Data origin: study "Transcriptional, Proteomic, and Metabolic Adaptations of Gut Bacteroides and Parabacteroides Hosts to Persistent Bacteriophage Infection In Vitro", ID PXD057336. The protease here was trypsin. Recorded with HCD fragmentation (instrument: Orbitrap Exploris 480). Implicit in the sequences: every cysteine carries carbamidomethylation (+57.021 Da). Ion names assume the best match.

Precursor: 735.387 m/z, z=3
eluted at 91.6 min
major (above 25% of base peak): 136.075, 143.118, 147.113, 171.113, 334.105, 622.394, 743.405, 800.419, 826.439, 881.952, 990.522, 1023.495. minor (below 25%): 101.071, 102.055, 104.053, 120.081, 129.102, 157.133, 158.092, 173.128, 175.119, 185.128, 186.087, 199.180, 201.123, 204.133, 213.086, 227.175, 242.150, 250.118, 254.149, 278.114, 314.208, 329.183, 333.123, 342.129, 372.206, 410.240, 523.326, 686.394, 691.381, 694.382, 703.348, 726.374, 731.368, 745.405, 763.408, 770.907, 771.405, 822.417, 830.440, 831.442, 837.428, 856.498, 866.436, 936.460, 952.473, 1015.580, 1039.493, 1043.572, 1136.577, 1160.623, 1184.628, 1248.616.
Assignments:
- 102.055: imm. E
- 136.075: imm. Y
- 143.118: a2
- 158.092: y1-17
- 171.113: b2
- 175.119: y1
- 242.150: b3
- 329.183: b4
- 694.382: y13(2+)
- 800.419: y15(2+)
- 881.952: y16(2+)
- 990.522: y9
- 1160.623: y11
Hits:
#1 GIASLYPDINGLSALKEEASR (strong)
Theoretical neutral mass: 2203.1485 Da | Matched intensity: 29% | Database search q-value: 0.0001 | Protein: Pyridoxal phosphate-dependent aminotransferase (DWX27_00365, A0A415AQK8) | Protein's organism: Bacteroides intestinalis | Precursor neutral mass: 2203.139 Da